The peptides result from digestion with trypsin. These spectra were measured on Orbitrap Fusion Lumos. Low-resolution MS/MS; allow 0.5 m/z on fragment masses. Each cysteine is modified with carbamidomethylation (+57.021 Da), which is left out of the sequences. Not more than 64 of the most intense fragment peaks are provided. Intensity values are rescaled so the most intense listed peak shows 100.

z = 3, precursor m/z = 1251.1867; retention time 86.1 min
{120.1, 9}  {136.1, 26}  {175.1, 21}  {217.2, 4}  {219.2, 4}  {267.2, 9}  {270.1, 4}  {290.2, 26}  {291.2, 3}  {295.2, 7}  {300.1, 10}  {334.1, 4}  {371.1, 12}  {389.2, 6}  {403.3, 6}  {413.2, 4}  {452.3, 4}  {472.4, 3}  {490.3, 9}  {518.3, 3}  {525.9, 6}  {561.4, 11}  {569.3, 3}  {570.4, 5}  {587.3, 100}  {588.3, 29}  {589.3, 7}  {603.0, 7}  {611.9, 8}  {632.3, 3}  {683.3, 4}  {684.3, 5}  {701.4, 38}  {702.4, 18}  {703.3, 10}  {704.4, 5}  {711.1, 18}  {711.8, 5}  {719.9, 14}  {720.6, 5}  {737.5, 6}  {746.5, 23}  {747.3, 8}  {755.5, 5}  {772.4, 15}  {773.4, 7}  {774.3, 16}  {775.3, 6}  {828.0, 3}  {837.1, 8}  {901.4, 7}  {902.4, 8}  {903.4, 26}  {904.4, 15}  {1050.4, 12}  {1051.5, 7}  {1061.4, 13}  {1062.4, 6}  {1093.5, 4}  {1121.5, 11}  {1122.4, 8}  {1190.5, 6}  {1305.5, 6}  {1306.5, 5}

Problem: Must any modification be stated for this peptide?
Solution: No reportable modification.

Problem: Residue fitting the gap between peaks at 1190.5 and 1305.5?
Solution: For a gap of 115.0, the match is aspartate (D), with residue mass 115.0.

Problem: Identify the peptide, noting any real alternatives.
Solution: RVDTCAAEFATDTAYMYSTYEDECEANPSIDR (confidence 0.85) / RVDTCAAEFATDTAYMYSTYEDECEANPSVER (confidence 0.10)
The fragments do not clearly separate these candidates.

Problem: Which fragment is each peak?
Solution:
175.1,y1
290.2,y2
403.3,y3
490.3,y4
587.3,y5
701.4,y6
772.4,y7
901.4,y8
1061.4,y9
1190.5,y10
1305.5,y11
371.1,b3
632.3,b5
774.3,b7
903.4,b8
452.3,b8^2+
1050.4,b9
1121.5,b10
561.4,b10^2+
611.9,b11^2+
719.9,b13^2+
902.4,b16^2+
569.3,y5-H2O
683.3,y6-H2O
684.3,y6-NH3
1093.5,a10
120.1,immonium F
136.1,immonium Y
588.3,y5 13C
702.4,y6 13C
773.4,y7 13C
775.3,b7 13C
904.4,b8 13C
1051.5,b9 13C
1062.4,y9 13C
1122.4,b10 13C
1306.5,y11 13C

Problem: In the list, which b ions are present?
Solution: b3, b5, b7, b8, b9, b10, b11, b13 and b16.

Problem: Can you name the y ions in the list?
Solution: y1, y2, y3, y4, y5, y6, y7, y8, y9, y10 and y11.

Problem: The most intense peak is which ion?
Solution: The ion observed at m/z 587.3 is y5. It represents the last 5 residues (PSIDR), charge 1+.

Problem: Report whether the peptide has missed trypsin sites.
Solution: No cut occurred after R1, so the count is 1.